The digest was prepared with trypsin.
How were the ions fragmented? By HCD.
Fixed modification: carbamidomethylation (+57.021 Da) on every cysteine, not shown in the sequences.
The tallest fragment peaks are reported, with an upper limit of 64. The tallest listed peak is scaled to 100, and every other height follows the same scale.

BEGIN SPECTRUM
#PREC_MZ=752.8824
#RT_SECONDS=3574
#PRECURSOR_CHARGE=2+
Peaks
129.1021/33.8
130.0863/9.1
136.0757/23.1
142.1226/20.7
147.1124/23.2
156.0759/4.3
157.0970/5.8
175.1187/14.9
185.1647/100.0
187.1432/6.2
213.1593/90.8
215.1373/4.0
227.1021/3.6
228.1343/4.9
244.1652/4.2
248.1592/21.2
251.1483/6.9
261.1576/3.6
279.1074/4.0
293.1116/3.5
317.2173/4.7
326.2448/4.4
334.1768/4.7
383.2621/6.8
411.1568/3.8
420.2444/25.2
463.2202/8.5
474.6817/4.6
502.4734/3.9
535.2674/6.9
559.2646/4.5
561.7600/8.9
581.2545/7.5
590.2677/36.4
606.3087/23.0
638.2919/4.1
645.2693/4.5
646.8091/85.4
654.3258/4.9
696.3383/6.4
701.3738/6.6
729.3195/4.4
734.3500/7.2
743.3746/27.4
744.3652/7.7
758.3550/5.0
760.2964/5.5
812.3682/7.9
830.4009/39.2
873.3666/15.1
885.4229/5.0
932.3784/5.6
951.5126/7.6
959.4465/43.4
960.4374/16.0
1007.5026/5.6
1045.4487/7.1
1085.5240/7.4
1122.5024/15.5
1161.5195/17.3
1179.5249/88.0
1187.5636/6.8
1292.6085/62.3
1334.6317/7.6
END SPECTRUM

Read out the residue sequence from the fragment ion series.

The precursor appears at m/z 752.8824 with charge 2+; its neutral mass is 1503.750 Da.

y ladder, read from the C-terminal end, beginning with water plus a proton (19.018):
y1 147.1124: +128.0946 = K
y2 248.1592: +101.0468 = T
y4 420.2444: +172.0852 = a gap that fits A + T (order open)
y5 535.2674: +115.0230 = D
y6 606.3087: +71.0413 = A
y7 743.3746: +137.0659 = H
y8 830.4009: +87.0263 = S
y9 959.4465: +129.0456 = tentatively E
y10 1122.5024: +163.0559 = Y
y11 1179.5249: +57.0225 = G
y12 1292.6085: +113.0836 = L/I
How far from the last y ion to MH+? 212.15 = a gap that fits L/I + V (order open)

The b-ion series, read from the N-terminus, with a start of 1.007 (one proton):
b2 213.1593: +212.1520 = a gap that fits L/I + V (order open)
b3 326.2448: +113.0855 = L/I
b4 383.2621: +57.0173 = G
b 1085.5240: +702.2619 = a gap that this step does not resolve

These singly charged ions give only part of the sequence: [212.1520 Da]LGY[129.0456 Da]SHAD[172.0852 Da]TK. Leu and Ile weigh the same, so both are written L.

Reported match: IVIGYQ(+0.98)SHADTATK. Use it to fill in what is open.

IV accounts for the 212.1520 gap (calc. 212.152).
Q(+0.98) accounts for the 129.0456 gap (calc. 129.043).
TA accounts for the 172.0852 gap (calc. 172.085).
Total: 1503.757 Da calculated, 1503.750 Da from the precursor.

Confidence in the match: secure, 99%
Peak annotations: y1 +K at 147.1124 | y2 +T at 248.1592 | y4 +TA at 420.2444 | y5 +D at 535.2674 | y6 +A at 606.3087 | y7 +H at 743.3746 | y8 +S at 830.4009 | y9 +Q(+0.98) at 959.4465 | y10 +Y at 1122.5024 | y10^2 at 561.7600 | y11 +G at 1179.5249 | y11^2 at 590.2677 | y12 +I at 1292.6085 | y12^2 at 646.8091 | y13^2 +V at 696.3383 | b2 +IV at 213.1593 | b3 +I at 326.2448 | b4 +G at 383.2621 | b10 at 1085.5240 | y1-H2O at 129.1021 | y1-NH3 at 130.0863 | y11-H2O at 1161.5195 | y11-H2O^2 at 581.2545 | y12-NH3^2 at 638.2919 | a2 at 185.1647 | p-NH3^2 at 744.3652 | internal YQ(+0.98) at 293.1116 | internal IGY at 334.1768 | internal IGYQ(+0.98) at 463.2202 | immonium Y at 136.0757